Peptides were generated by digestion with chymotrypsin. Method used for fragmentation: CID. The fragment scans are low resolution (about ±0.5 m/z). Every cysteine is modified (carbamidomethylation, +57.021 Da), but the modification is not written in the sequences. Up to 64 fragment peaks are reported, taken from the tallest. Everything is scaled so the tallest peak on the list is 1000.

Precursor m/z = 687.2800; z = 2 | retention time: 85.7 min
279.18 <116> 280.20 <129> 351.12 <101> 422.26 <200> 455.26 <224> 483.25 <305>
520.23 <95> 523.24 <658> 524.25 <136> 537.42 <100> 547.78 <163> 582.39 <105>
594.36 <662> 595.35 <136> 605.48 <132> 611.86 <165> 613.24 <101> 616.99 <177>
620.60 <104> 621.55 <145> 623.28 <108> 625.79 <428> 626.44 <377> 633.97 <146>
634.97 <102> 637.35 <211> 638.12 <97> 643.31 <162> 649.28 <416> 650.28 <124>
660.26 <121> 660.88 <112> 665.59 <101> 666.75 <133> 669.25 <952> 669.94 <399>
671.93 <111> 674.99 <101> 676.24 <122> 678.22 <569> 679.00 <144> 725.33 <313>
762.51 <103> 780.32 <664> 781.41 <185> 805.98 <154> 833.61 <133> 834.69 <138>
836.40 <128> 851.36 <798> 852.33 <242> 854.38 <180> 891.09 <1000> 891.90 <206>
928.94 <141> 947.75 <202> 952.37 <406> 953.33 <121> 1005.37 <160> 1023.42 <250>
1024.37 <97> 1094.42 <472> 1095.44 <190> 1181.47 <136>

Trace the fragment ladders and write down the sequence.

For precursor m/z 687.2800 and charge 2+: neutral mass 1372.545 Da.

y series | from C-terminus | start H2O + H+ (19.018):
y? 280.20: +261.18 = possibly C(+57.02) + T, or F + N, or M(+15.99) + N
y? 351.12: +70.92 = A
y? 422.26: +71.14 = A
y? 523.24: +100.98 = T
y? 594.36: +71.12 = A
y? 725.33: +130.97 = M
y? 854.38: +129.05 = E
The gap from the last y ion to the whole peptide (MH+) is 519.17, which corresponds to an unresolved gap

b ions read from the N-terminal end; the starting point is a proton (1.007):
b? 520.23: +519.22 = an unresolved gap
b? 649.28: +129.05 = E
b? 780.32: +131.04 = M
b? 851.36: +71.04 = A
b? 952.37: +101.01 = T
b? 1023.42: +71.05 = A
b? 1094.42: +71.00 = A
b? 1181.47: +87.05 = S
Remaining mass between the last b ion and MH+ - H2O: 174.07 = a gap consistent with S + S

These singly charged ions give only part of the sequence: [519.22]EMATAAS[174.07].

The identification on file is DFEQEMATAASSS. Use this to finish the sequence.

- DFEQ: calculated 519.197, observed 519.22
- SS: calculated 174.064, observed 174.07
Total: 1372.545 Da calculated, 1372.545 Da from the precursor.

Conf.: high
Annotation:
- y3, 280.20
- y4, 351.12
- y5, 422.26
- y6, 523.24
- y7, 594.36
- y8, 725.33
- y9, 854.38
- b4, 520.23
- b5, 649.28
- b6, 780.32
- b7, 851.36
- b8, 952.37
- b9, 1023.42
- b10, 1094.42
- b11, 1181.47
- y9-H2O, 836.40
- b9-H2O, 1005.37
- precursor-H2O++, 678.22
- y6 iso1, 524.25
- y7 iso1, 595.35
- b5 iso1, 650.28
- b6 iso1, 781.41
- b7 iso1, 852.33
- b8 iso1, 953.33
- b9 iso1, 1024.37
- b10 iso1, 1095.44